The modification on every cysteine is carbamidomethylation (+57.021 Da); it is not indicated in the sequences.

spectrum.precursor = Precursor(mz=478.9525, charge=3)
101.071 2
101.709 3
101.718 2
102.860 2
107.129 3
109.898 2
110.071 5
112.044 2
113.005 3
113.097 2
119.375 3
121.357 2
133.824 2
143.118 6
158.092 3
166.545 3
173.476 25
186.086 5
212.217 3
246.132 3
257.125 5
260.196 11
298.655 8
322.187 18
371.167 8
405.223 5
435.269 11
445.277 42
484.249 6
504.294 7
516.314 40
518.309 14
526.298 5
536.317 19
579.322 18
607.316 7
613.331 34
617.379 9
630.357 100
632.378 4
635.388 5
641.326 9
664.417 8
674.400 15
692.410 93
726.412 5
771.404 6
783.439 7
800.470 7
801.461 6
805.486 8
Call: IAHLTVGINAGQLK
Confidence in the match: 0.99
Also possible: none
Modifications: none; Formula: C64H111N19O18; Intensity explained: 79%; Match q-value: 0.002; Residues whose order the peaks leave open: I1-H3, G11-Q12, L13-K14
What each peak is:
m/z 101.071: immonium Q
m/z 110.071: immonium H
m/z 158.092: int NA-CO
m/z 186.086: int NA
m/z 257.125: int AGQ
m/z 260.196: y2
m/z 322.187: b3
m/z 371.167: int NAGQ
m/z 435.269: b4
m/z 445.277: y4
m/z 516.314: y5
m/z 518.309: b5-H2O
m/z 536.317: b5
m/z 579.322: b12-H2O 2+
m/z 613.331: y6-NH3
m/z 617.379: b6-H2O
m/z 630.357: y6
m/z 635.388: b6
m/z 664.417: a7
m/z 674.400: b7-H2O
m/z 692.410: b7
m/z 726.412: y7-NH3
m/z 783.439: y8-NH3
m/z 800.470: y8
m/z 805.486: b8

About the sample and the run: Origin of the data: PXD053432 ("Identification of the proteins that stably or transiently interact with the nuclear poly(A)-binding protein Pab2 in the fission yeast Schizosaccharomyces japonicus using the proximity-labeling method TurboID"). Biological source: Schizosaccharomyces japonicus. Experimental condition: material: vegetative cells; genotype: parental strain (untagged); treatment: no bait (parental control); extract: streptavidin enrichment of biotinylated proteins. The protease here was trypsin. The spectra come from Orbitrap Fusion, and fragmentation was by HCD.